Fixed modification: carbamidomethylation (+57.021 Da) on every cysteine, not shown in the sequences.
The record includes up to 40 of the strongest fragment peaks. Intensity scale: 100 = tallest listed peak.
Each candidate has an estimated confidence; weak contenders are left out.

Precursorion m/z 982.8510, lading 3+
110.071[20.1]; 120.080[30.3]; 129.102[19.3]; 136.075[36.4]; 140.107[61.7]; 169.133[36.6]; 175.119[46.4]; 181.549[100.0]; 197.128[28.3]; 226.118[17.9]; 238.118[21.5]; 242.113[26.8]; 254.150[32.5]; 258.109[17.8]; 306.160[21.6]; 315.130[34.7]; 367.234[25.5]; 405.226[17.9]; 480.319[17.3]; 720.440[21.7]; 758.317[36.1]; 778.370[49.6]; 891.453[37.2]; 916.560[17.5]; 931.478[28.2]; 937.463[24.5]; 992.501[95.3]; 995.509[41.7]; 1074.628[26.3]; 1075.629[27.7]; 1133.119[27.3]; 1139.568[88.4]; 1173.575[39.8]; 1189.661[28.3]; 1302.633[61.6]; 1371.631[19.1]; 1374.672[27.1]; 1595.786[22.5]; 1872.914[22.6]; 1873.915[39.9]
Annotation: y1 = 175.119, y2 = 306.160, y3 = 405.226, y6 = 778.370, y7 = 891.453, y8 = 992.501, y9 = 1139.568, y10 = 1302.633, y16 = 1872.914, b11 = 1074.628, b3-H2O = 238.118, internal PV-CO = 169.133, internal PV = 197.128, internal PVG = 254.150, internal PVGL = 367.234, internal PVGLI = 480.319, immonium H = 110.071, immonium F = 120.080, immonium Y = 136.075, b11 isotope = 1075.629, y16 isotope = 1873.915
Candidate: GTPVGLIVSHLPFGPTAYFTLCNVVMR [probable]
Modified residues: only the fixed ones
Error: +0.5 ppm
Matched intensity: 56%
Backbone bonds with an ion: 9 of 26
Taxon: Homo sapiens

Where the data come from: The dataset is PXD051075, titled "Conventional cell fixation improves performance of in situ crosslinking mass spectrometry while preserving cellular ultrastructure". The study's record names Escherichia coli and Homo sapiens. Experimental condition: strain: A549; material: cells; treatment: 4% formaldehyde fixation; dose: 1 mM labeling reagent; time: 30 min labeling; medium: Ham's F-12K with 10% FBS. The proteins were cleaved with trypsin. MS instrument: Orbitrap Eclipse | fragmentation: HCD.